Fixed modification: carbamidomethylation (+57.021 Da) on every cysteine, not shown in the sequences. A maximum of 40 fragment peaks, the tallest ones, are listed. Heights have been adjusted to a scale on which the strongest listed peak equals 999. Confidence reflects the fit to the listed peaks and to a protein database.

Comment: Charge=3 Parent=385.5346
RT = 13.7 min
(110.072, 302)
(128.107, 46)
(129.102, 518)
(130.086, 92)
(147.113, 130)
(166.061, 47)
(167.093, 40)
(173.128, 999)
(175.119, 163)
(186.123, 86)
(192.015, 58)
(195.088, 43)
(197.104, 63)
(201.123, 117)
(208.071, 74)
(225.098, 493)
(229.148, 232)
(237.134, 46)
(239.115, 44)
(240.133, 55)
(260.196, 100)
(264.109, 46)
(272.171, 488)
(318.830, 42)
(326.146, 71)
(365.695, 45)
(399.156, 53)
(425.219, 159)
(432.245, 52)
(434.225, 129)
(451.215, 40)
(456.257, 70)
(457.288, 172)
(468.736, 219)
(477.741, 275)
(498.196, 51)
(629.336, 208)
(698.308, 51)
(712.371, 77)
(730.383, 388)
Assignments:
* 175.119 = y1 +R
* 272.171 = y2 +P
* 457.288 = y4 +GK
* 229.148 = y4²⁺
* 629.336 = y6 +GD
* 730.383 = y7 +T
* 365.695 = y7²⁺
* 434.225 = y8²⁺ +H
* 477.741 = y9²⁺ +S
* 318.830 = y9³⁺
* 201.123 = b2 +SL
* 698.308 = b7
* 712.371 = y7-H2O
* 468.736 = y9-H2O²⁺
* 173.128 = a2
* 186.123 = internal-GK
* 197.104 = internal-SH-CO
* 225.098 = internal-SH
* 239.115 = internal-HT
* 326.146 = internal-SHT
* 110.072 = immonium H
Suggested sequence: SLSHTGDGKPR, confident
Molecular formula: C47H79N17O17
Monoisotopic mass: 1153.5840 Da
Backbone bonds with an ion: 7 of 10
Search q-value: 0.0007
Protein match: Glycerophosphodiester phosphodiesterase 1 (Gde1, Q9JL56)
Neutral mass: 1153.582 Da
Termini: one end was not made by the enzyme
Residues whose order the peaks leave open: S1-L2, G6-D7, G8-K9

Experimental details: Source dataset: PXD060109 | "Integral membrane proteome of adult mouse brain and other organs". This sample is of Mus musculus origin. Experimental condition: genotype: wild type; material: lung; extract: integral membrane fraction (carbonate-extracted); time: adult. Proteins were cut into peptides with trypsin.